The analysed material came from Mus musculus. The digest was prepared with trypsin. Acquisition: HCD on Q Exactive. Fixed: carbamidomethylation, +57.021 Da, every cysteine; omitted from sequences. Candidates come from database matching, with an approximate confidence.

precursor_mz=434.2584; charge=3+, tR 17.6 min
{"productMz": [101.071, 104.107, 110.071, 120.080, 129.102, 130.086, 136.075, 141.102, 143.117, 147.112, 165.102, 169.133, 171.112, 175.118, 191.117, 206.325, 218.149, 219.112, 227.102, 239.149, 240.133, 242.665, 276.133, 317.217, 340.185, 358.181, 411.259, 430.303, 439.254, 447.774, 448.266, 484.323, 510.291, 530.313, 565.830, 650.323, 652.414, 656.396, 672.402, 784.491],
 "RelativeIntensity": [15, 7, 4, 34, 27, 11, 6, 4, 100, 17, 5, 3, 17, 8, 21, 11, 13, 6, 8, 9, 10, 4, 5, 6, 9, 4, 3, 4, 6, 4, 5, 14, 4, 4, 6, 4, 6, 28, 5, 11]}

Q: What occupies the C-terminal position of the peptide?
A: The residue is lysine (K).

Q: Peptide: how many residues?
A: Number of residues: 12.

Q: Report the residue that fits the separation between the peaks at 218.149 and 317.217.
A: Subtraction gives 99.068, which matches the residue mass of valine (V) (99.068).

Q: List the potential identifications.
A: GIAFQKPEIVAK
How sure: 99%

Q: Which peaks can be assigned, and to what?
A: 147.112 y1; 218.149 y2; 317.217 y3; 430.303 y4; 656.396 y6; 784.491 y7; 530.313 y9 2+; 565.830 y10 2+; 171.112 b2; 129.102 y1-H2O; 130.086 y1-NH3; 447.774 y8-H2O 2+; 448.266 y8-NH3 2+; 143.117 a2; 191.117 int(AF-CO); 219.112 int(AF); 227.102 int(PE); 276.133 int(FQ); 340.185 int(PEI); 439.254 int(PEIV); 510.291 int(PEIVA); 101.071 Imm-Q; 120.080 Imm-F

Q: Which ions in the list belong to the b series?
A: b2.

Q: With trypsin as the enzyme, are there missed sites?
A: Missed cleavages: none.